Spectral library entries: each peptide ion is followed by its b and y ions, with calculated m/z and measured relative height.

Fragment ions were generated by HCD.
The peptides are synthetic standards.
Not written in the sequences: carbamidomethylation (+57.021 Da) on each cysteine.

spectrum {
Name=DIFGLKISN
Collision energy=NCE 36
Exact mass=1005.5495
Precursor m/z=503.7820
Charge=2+
> 631.377 100 y6+
> 229.118 99 b2+
> 461.272 73 y4+
> 133.061 70 y1+
> 778.446 69 y7+
> 446.269 64 y8++
> 220.093 38 y2+
> 574.356 30 y5+
> 433.208 25 b4+
> 333.177 12 y3+
> 376.187 8 b3+
> 787.471 6 b7+
> 389.727 5 y7++
> 546.292 4 b5+
> 874.503 3 b8+
}

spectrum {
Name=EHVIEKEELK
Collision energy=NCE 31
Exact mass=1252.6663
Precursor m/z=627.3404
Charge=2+
> 267.109 100 b2+
> 888.504 86 y7+
> 987.572 76 y8+
> 366.177 61 b3+
> 562.819 34 y9++
> 775.420 34 y6+
> 260.197 26 y2+
> 147.113 21 y1+
> 646.377 21 y5+
> 994.484 12 b8+
> 518.282 11 y4+
> 479.261 9 b4+
> 608.304 8 b5+
> 389.239 7 y3+
> 865.441 6 b7+
> 1107.568 6 b9+
> 494.290 3 y8++
> 497.746 3 b8++
> 736.399 3 b6+
}

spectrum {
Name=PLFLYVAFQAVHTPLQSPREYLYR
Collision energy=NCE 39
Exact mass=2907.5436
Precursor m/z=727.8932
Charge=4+
> 211.144 100 b2+
> 830.434 60 y13++
> 711.380 49 y11++
> 175.119 44 y1+
> 358.213 43 b3+
> 915.487 32 y15++
> 979.516 32 y16++
> 761.904 27 y12++
> 879.968 26 y14++
> 1088.568 25 y18++
> 1053.050 16 y17++
> 614.330 14 y4+
> 1138.103 11 y19++
> 634.360 10 b5+
> 338.182 9 y2+
> 471.297 8 b4+
> 702.369 8 y17+++
> 1421.754 8 y11+
> 813.425 6 y20+++
> 450.240 4 y6++
> 733.428 4 b6+
> 1083.597 4 b19++
}